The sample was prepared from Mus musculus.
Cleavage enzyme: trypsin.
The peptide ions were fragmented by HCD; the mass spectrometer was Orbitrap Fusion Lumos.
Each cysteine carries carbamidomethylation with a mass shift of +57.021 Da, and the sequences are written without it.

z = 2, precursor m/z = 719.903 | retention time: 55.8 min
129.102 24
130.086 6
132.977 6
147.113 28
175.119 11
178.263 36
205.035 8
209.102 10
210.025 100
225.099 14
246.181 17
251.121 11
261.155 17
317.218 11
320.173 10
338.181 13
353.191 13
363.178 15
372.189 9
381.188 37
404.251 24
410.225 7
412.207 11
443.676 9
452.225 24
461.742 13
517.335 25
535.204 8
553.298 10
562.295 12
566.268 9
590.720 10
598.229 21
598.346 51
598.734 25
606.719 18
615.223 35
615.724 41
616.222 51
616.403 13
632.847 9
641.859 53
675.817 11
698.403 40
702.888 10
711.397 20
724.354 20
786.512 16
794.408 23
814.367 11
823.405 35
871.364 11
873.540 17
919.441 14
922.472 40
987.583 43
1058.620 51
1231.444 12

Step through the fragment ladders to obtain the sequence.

The uncharged mass of the precursor at m/z 719.903 (2+) is 1437.791 Da.

Starting from water plus a proton (19.018), the y series reads from the C-terminus:
y1 147.113: +128.095 = K
y2 246.181: +99.068 = V
y3 317.218: +71.037 = A
y4 404.251: +87.033 = S
y5 517.335: +113.084 = L/I
y6 616.403: +99.068 = V
y8 786.512: +170.109 = maybe A + V, or G + L/I; order not shown
y9 873.540: +87.028 = S
y10 987.583: +114.043 = N
y11 1058.620: +71.037 = A
From the final y ion to the whole peptide (MH+): 380.18 = a gap of unknown composition

b fragments, read from the N-terminus, starting with one proton (1.007):
b ion 381.188: +380.181 = a gap of unknown composition
b ion 452.225: +71.037 = A
b ion 566.268: +114.043 = N
b ion 823.405: +257.137 = maybe E + K, or R + T; order not shown
b ion 922.472: +99.067 = V

The steps fix (380.181 Da)ANS(170.109 Da)VLSAVK, where a mass stands for residues that they leave open. Leu and Ile weigh the same, so both are written L.

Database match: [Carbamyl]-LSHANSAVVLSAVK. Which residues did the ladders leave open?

[Carbamyl]-LSH weighs 380.181, for the gap of 380.181.
AV weighs 170.106, for the gap of 170.109.
The whole peptide comes to 1437.794 Da, against 1437.791 measured.

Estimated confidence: 0.85
Peak annotations:
mz,ion
129.102,a1
130.086,y1-NH3
147.113,y1
209.102,int(HA)
225.099,int(SH)
246.181,y2
317.218,y3
353.191,a3
363.178,b3-H2O
372.189,int(NSAV)
381.188,b3
404.251,y4
412.207,b8++
452.225,b4
461.742,b9++
517.335,y5
566.268,b5
598.346,y12++
616.403,y6
641.859,y13++
711.397,prec-NH3++
786.512,y8
823.405,b8
873.540,y9
922.472,b9
987.583,y10
1058.620,y11